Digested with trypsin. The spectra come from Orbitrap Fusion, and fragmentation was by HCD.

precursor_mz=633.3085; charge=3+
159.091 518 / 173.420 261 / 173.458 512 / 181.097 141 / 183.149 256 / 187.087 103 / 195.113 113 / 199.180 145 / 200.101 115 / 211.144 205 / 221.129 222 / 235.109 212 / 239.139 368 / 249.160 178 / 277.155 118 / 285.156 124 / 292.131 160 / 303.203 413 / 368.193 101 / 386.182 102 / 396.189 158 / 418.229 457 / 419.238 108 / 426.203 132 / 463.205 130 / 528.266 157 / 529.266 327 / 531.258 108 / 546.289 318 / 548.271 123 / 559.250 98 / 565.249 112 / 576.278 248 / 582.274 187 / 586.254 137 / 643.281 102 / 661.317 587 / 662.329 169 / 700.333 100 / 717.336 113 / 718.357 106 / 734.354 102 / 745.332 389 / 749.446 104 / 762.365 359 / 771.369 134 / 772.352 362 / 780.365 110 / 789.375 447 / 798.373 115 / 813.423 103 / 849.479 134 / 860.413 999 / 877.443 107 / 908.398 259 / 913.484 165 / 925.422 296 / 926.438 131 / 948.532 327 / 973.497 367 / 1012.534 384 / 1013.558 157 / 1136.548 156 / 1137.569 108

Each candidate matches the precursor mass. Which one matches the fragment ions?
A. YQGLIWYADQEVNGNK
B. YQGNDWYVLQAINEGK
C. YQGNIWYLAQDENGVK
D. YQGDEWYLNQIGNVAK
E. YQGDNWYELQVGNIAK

It's C: YQGNIWYLAQDENGVK. The counts of b and y ions that match are 1 for A, 2 for B, 10 for C, 1 for D and 1 for E.

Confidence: very strong
Matched peaks:
- y8, 860.41
- y6, 661.32
- W immonium, 159.09
- y7, 789.38
- y3, 303.20
- b6-NH3, 745.33
- y9, 973.50
- y7-NH3, 772.35
- b6, 762.37
- y5-NH3, 529.27
- y5, 546.29
- b7, 925.42
- b7-NH3, 908.40
- b5, 576.28
- internal YL-CO, 249.16
- b2, 292.13
- y7-H2O, 771.37
- internal GNI, 285.16
- internal YL, 277.16
- internal AQ, 200.10
- y7-H2O²⁺, 386.18
- b5-NH3, 559.25